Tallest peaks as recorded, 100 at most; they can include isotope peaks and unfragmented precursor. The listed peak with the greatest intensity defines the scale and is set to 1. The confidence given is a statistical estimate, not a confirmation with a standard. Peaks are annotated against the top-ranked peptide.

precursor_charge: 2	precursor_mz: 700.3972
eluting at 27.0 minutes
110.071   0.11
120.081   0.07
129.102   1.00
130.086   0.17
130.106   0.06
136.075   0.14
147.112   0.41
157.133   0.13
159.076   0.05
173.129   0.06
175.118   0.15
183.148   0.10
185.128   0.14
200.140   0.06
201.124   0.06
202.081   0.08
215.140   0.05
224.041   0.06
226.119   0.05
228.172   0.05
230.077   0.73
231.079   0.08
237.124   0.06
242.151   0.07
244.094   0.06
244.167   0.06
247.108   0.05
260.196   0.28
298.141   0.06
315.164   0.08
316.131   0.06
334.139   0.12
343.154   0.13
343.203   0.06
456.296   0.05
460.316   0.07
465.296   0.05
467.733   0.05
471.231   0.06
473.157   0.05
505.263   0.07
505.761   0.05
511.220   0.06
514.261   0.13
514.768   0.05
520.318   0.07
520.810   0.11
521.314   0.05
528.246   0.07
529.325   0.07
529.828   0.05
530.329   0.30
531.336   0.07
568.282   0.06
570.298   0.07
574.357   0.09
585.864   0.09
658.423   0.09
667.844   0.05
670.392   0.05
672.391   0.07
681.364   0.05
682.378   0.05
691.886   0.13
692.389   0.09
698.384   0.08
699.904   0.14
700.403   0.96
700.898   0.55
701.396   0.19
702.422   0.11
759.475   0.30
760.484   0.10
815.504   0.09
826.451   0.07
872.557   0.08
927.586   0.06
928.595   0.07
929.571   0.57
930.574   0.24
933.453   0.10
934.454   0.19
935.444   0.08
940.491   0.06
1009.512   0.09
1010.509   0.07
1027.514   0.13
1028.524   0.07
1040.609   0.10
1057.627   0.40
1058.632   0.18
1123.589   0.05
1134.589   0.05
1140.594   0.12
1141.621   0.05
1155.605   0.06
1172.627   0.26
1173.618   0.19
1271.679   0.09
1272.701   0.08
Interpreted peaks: y1 +K (147.112); y2 +L (260.196); y4 +SI (460.316); y5 +N (574.357); y6 +Q (702.422); y7 +I (815.504); y10 +DQN (1172.627); y11 +V (1271.679); b2 +KV (228.172); b3 +D (343.203); b6 +QNI (698.384); b7 +Q (826.451); b8 +N (940.491); b9 +S (1027.514); b9++ (514.261); b10 +I (1140.594); y1-H2O (129.102); y1-NH3 (130.086); y10-NH3 (1155.605); b5-NH3 (568.282); b6-NH3 (681.364); b9-H2O (1009.512); b9-H2O++ (505.263); b10-NH3 (1123.589); a6 (670.392); p-NH3++ (691.886); p++ (700.403); int. NSI (315.164); y1-H2O 13C (130.106); b9-H2O++ 13C (505.761); b9++ 13C (514.768); p-NH3++ 13C (692.389); p++ 13C (700.898); p++ 13C2 (701.396); b9-H2O 13C (1010.509); b9 13C (1028.524)
What it could be:
- KVDQNIQNSILK (prob. 99%)
Modifications: none
Formula: C60H106N18O20
Order taken from the database: Q4-N5

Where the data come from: Digestion protease: trypsin. The fragmentation method was HCD, and the measurements were made on Orbitrap Exploris 480.